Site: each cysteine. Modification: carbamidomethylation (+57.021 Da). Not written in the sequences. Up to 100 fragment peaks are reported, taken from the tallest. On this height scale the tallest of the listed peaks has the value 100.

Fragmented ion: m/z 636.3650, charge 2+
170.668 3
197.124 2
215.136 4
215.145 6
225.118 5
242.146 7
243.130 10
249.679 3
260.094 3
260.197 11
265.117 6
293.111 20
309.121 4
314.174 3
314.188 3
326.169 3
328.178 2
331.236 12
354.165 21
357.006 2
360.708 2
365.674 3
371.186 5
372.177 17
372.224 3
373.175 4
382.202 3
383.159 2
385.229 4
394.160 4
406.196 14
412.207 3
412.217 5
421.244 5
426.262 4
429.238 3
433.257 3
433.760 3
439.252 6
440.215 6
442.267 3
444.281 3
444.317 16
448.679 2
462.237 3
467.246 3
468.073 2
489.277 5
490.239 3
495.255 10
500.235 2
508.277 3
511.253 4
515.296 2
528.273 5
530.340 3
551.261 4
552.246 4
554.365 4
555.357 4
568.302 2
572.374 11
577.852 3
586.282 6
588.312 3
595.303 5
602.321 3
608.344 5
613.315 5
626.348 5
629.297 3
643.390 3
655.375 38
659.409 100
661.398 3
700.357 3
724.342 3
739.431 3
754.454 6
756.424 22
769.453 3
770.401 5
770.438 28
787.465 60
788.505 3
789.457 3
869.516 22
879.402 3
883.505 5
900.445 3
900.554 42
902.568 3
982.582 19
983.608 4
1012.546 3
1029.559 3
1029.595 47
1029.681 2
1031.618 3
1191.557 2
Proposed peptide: IEEIEREIIK, probability 90%
Elemental formula: C56H98N14O19; Precursor mass error: +1.7 ppm; Matched intensity: 33%; Bonds covered: 5 of 9; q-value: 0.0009; Protein match: Chromodomain-helicase-DNA-binding protein 3 (CHD3, Q12873); Taxon: Homo sapiens; Order not shown by the fragments: I1-E2, E5-R6, E7-I8, I9-K10
Fragment matches: 215.136 a2, 243.130 b2, 260.197 y2, 354.165 b3-H2O, 372.177 b3, 385.229 y6-H2O²⁺, 442.267 y7-NH3²⁺, 467.246 b4-H2O, 515.296 y8²⁺, 528.273 internal-EIER, 769.453 y6-H2O, 770.401 b6, 770.438 y6-NH3, 787.465 y6, 900.554 y7, 1012.546 b8, 1029.595 y8

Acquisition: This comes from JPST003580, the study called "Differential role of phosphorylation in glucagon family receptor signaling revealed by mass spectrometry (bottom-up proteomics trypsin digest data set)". The sample originates from Homo sapiens. Sample conditions: strain: FreeStyle 293-F; material: cells; treatment: GIP (1-42); dose: 1 µM; time: 10 min. Digestion was done with trypsin.